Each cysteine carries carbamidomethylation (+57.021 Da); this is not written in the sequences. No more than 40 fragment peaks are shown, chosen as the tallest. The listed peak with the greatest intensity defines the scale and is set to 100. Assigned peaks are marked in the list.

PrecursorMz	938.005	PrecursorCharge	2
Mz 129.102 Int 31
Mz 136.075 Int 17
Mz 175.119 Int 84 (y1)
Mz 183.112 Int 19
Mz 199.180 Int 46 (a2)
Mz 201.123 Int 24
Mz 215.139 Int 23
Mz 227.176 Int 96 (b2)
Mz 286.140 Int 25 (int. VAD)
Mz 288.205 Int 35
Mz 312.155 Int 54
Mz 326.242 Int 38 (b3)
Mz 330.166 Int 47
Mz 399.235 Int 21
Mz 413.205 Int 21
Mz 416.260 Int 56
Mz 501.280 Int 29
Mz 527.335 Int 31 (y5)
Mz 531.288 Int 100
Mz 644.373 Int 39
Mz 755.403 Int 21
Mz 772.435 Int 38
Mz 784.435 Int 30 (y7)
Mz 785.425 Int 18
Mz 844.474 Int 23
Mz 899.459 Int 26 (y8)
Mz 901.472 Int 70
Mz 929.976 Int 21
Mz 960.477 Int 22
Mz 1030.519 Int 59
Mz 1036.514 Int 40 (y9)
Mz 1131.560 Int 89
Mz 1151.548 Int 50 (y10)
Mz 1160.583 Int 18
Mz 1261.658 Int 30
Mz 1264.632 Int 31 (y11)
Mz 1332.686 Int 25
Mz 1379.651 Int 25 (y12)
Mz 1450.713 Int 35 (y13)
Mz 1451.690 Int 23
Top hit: ILVVADIN(+0.98)HDEQPALAR
Assignment confidence: 99%
PTMs: deamidation on N8
Calculated monoisotopic mass: 1873.9898 Da
Intensity explained: 36%
Taxon: Vibrio cholerae
Measured neutral mass: 1873.995 Da
Order not shown by the fragments: E11-Q12, P13-A16

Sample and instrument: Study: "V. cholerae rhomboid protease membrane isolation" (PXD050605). The sample under study is from Vibrio cholerae O1 biovar El Tor str. N16961. Sample conditions: strain: N16961; material: membrane fraction; fraction: gel band 10. The protease used was trypsin. Mass spectrometer: Orbitrap Fusion Lumos.